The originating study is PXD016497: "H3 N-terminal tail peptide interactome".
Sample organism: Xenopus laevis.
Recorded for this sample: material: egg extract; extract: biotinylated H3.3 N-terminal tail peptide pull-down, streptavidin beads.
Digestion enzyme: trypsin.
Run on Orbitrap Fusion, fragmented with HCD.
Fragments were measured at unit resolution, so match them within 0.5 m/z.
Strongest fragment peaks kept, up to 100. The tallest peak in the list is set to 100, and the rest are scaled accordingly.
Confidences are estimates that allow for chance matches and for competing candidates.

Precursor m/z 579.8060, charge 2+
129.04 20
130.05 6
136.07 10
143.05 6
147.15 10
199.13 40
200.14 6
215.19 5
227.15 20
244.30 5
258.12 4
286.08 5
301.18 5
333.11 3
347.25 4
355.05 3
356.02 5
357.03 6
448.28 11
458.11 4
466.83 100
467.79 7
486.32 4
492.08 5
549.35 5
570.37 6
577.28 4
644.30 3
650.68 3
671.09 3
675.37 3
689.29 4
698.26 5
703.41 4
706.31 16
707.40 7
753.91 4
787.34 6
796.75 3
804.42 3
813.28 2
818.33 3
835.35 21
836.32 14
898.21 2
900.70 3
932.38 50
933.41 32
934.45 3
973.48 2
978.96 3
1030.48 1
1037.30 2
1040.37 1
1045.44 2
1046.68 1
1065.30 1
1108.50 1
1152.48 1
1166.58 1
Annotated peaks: 147.15 = y1 +K, 244.30 = y2 +P, 301.18 = y3 +G, 448.28 = y4 +F, 577.28 = y5 +E, 706.31 = y6 +E, 835.35 = y7 +E, 932.38 = y8 +P, 466.83 = y8^2, 227.15 = b2 +IL, 129.04 = y1-H2O, 689.29 = y6-NH3, 818.33 = y7-NH3, 199.13 = a2, 707.40 = y6 iso1, 836.32 = y7 iso1, 933.41 = y8 iso1
Proposed peptides: {"ILPEEEFGPK": "confident, 99%"}
Monoisotopic mass: 1157.5968 Da
Intensity explained: 69%
Bonds covered: 8 of 9
From protein: G-patch domain-containing protein (gpatch1.L, A0A974D322)